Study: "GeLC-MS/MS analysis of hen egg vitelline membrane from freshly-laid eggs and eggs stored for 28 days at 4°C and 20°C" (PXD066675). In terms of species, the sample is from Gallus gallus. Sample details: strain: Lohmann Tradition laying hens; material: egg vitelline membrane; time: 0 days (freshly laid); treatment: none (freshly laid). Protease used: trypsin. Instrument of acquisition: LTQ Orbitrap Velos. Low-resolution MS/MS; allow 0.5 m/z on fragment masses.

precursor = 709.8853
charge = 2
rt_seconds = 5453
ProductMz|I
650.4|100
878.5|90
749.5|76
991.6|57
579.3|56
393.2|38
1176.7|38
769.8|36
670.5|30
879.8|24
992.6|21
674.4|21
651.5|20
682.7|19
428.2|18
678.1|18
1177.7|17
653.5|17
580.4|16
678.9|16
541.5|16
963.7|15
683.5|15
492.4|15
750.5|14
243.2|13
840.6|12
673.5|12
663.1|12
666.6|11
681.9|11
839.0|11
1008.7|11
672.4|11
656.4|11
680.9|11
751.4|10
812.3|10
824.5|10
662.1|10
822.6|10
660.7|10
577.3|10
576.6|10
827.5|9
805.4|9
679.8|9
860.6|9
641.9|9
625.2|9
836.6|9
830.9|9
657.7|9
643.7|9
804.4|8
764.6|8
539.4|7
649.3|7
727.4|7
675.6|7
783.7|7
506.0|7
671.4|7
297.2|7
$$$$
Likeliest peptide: IEGQLEVASVFAR
Confidence: secure
Other contenders: none
Mods: none
Formula: C63H103N17O20
Calculated mass: 1417.7565 Da
Mass error: -0.3 ppm
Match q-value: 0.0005
From protein: Apolipoprotein B (APOB, A0A8V0XV56)
Taxon: Gallus gallus
Neutral mass: 1417.756 Da
Explained peaks:
- 243.2: b2
- 393.2: y3
- 428.2: b4
- 492.4: y4
- 541.5: b5
- 579.3: y5
- 580.4: y5 isotope
- 650.4: y6
- 651.5: y6 isotope
- 653.5: y12^2+ or b6-17
- 670.5: b6
- 671.4: b6 isotope
- 749.5: y7
- 750.5: y7 isotope
- 822.6: b8-18
- 840.6: b8
- 860.6: y8-18
- 878.5: y8
- 991.6: y9
- 992.6: y9 isotope
- 1008.7: b10-18
- 1176.7: y11
- 1177.7: y11 isotope